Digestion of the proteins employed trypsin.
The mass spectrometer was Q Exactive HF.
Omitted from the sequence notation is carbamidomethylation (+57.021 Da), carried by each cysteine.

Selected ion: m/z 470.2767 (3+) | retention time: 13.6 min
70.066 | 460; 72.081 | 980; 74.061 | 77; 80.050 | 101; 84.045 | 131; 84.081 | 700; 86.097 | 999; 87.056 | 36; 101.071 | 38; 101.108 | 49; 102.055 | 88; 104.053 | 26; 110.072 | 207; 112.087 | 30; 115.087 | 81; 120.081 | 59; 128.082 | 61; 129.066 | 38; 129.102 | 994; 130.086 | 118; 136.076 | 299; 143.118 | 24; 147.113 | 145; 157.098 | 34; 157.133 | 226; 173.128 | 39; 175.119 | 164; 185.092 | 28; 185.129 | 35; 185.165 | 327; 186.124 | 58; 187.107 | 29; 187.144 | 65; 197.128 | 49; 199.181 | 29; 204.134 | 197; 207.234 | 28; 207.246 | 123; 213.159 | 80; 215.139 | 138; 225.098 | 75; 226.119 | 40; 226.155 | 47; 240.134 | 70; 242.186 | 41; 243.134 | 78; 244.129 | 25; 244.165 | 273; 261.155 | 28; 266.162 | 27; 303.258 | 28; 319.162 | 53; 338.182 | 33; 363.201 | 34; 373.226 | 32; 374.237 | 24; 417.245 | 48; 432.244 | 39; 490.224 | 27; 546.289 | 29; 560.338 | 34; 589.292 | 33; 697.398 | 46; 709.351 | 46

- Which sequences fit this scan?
  VLELKEHKLDGK (confidence 99%)

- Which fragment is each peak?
  147.113,y1
74.061,y1^2+
204.134,y2
319.162,y3
432.244,y4
560.338,y5
697.398,y6
213.159,b2
129.102,y1-H2O
130.086,y1-NH3
186.124,y2-H2O
187.107,y2-NH3
185.165,a2
72.081,imm V
84.045,imm E-H2O
84.081,imm K-NH3
86.097,imm L/I
101.108,imm K
102.055,imm E
110.072,imm H